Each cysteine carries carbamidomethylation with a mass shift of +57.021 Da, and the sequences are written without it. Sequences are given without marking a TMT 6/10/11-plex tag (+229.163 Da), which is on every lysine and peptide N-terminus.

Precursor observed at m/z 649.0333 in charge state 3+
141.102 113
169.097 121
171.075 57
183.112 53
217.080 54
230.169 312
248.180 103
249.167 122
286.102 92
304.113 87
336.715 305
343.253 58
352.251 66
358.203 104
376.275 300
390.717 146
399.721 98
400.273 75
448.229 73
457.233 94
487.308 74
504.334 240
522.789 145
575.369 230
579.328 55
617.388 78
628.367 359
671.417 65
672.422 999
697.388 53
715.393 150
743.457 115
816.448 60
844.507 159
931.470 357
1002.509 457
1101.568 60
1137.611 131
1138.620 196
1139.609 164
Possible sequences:
- LGPMSTDAVTAPAQK | 99%
Precursor mass error: +1.3 ppm; Bond coverage: 13 of 14
Explained peaks: y_1 at 376.275, y_2 at 504.334, y_3 at 575.369, y_4 at 672.422, y_4++ at 336.715, y_5 at 743.457, y_6 at 844.507, b_1 at 343.253, b_2 at 400.273, b_4 at 628.367, b_5 at 715.393, b_6 at 816.448, b_7 at 931.470, b_8 at 1002.509, b_9 at 1101.568, y_2-NH3 at 487.308, b_5-H2O at 697.388, AP-CO internal at 141.102, AP internal at 169.097, TD internal at 217.080, STD-H2O internal at 286.102, STD internal at 304.113, whole tag at 230.169

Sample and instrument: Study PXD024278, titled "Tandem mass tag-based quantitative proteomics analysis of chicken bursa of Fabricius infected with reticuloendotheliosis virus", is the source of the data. Organism: Gallus gallus. Sample conditions: strain: specific-pathogen-free chicken; material: bursa of Fabricius; fraction: 5. The peptides result from digestion with trypsin. The instrument in this experiment was Q Exactive Plus; ions were fragmented by HCD.